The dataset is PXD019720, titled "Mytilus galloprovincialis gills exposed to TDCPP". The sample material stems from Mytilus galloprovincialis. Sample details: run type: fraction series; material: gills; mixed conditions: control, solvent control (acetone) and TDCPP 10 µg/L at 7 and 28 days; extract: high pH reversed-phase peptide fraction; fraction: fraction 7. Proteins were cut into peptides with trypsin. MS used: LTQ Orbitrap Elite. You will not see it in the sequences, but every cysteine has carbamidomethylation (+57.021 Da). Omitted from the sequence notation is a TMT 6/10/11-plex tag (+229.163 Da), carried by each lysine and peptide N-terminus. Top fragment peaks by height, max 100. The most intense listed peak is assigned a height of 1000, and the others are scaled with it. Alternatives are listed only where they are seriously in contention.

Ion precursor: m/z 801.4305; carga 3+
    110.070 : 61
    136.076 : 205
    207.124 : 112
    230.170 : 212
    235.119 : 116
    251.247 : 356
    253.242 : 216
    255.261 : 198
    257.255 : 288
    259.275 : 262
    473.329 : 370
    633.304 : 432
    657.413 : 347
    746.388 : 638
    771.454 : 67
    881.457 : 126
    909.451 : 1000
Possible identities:
- NSSDLYPHLVEFNPSPK, high
Modified residues: only the fixed ones
Molecular formula: C104[13C]8H170N24[15N]2O32
Calculated monoisotopic mass: 2401.2684 Da
Precursor mass error: +0.5 ppm
Order not fixed by the main ion series: N1-D4, P7-F12, P14-S15, P16-K17
Peak annotations: imm. H (110.070); imm. Y (136.076); int(PH-CO) (207.124); whole tag (230.170); int(PH) (235.119); y2 (473.329); b4 (633.304); y4 (657.413); b5 (746.388); y5 (771.454); a6 (881.457); b6 (909.451)